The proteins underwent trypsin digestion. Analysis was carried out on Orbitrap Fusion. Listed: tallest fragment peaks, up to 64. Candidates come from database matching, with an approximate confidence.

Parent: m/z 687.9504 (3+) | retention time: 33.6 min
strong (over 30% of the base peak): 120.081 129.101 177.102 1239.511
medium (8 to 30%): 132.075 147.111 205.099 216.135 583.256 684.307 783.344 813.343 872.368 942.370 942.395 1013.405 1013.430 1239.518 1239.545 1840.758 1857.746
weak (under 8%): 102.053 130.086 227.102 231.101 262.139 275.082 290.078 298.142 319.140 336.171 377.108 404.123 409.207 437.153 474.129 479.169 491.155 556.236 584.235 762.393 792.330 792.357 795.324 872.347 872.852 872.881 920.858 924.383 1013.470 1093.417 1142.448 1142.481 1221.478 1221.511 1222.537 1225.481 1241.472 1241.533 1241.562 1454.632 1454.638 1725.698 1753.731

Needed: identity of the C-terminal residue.
K (lysine).

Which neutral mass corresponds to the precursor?
2060.829 Da, from (m/z − 1.00728) × 3.

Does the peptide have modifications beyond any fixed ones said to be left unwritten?
Yes, report carbamidomethylation on C4 and propionamide on C14.

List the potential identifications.
GFNC(+57.02)ESKPEAEETC(+71.04)FDK
Assignment confidence: 0.90

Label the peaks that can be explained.
120.081: imm(F)
129.101: y1-H2O
130.086: y1-NH3
147.111: y1
177.102: a2
205.099: b2
216.135: int SK
227.102: int PE
262.139: y2
275.082: int NC(+57.02)
298.142: int PEA
319.140: b3
404.123: int NC(+57.02)E
409.207: y3
479.169: b4
491.155: int NC(+57.02)ES
583.256: y4
684.307: y5
783.344: y13-H2O^2+
792.357: y13^2+
795.324: y6-H2O
813.343: y6
872.368: y14^2+
920.858: y15-NH3^2+
924.383: y7-H2O
942.395: y7
1013.430: y8
1142.481: y9
1221.511: y10-H2O
1239.518: y10
1454.638: y12
1725.698: y14-H2O
1840.758: y15-NH3
1857.746: y15

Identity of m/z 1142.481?
That peak, m/z 1142.481, is y9: the last 9 residues (EAEETCFDK), charge 1+.

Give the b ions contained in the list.
b2, b3 and b4.

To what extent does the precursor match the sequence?
Computed m/z 687.9558, giving -7.8 ppm error.

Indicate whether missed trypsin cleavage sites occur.
Zero missed sites.